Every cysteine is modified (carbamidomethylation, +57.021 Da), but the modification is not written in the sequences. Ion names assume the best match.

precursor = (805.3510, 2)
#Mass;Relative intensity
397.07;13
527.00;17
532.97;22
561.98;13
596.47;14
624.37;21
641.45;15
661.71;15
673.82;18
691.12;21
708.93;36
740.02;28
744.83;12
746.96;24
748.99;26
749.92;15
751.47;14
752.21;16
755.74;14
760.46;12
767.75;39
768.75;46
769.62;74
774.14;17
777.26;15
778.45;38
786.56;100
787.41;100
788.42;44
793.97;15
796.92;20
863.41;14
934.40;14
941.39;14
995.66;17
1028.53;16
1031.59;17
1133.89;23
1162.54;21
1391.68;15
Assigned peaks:
mz,ion
863.41,y8
934.40,y9
1162.54,y11
740.02,y14(2+)
561.98,b5
Shortlist:
1. MNAMNNASDNASELK [high, 90%]
Modified residues: none
Elemental formula: C62H104N20O26S2
Precursor error: +0.1 ppm
Explained intensity: 9%
Protein match: F-ATPase gamma subunit (KP509_22G059100, A0A8T2S5K9)
Position in protein: 339-353
Protein's organism: Ceratopteris richardii
Measured neutral mass: 1608.687 Da
Order not shown by the fragments: N2-M4, S8-K15

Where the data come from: Sample from Ceratopteris richardii. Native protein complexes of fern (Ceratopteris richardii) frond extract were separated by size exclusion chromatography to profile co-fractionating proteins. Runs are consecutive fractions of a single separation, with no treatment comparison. Recorded for this sample: run type: fraction series; material: frond extract; extract: native extract, size exclusion chromatography. Proteolysis was carried out with trypsin. Instrument | Orbitrap Fusion. Fragment m/z values are accurate only to about 0.5.